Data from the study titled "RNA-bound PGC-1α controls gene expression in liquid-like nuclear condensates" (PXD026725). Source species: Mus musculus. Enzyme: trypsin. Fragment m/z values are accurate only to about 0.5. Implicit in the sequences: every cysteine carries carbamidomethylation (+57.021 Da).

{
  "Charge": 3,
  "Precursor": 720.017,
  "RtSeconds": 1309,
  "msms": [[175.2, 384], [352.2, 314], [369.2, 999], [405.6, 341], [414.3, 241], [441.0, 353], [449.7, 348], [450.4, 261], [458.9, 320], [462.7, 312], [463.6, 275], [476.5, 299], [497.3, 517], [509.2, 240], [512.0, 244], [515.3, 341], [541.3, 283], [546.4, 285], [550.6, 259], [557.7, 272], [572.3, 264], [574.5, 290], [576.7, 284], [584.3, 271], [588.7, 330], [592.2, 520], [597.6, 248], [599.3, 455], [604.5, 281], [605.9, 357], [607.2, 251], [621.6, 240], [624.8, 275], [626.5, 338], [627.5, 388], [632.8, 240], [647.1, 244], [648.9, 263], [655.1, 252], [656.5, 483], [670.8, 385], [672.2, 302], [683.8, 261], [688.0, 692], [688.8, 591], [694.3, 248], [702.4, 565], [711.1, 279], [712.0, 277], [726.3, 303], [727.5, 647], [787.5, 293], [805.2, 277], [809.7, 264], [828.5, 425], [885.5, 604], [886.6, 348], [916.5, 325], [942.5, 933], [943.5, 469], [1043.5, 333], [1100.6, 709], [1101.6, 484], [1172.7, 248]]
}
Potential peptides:
- GEKEAAGTTAAAGTGGTTEQPPR | 99%
Calculated monoisotopic mass: 2157.0298 Da
Explained intensity: 36%
Bond coverage: 12 of 22
Protein match: U4/U6.U5 tri-snRNP-associated protein 1 (Sart1, Q9Z315)
Protein positions: 9-31
Species: Mus musculus
Peak identities:
369.2  y3
942.5  y9
1100.6  y11
727.5  y6
885.5  y8
497.3  y4
1101.6  y11 isotope
943.5  y9 isotope
828.5  y7
175.2  y1
886.6  y8 isotope
515.3  b5
626.5  y5
1043.5  y10
916.5  b10
458.9  b10++
550.6  y11++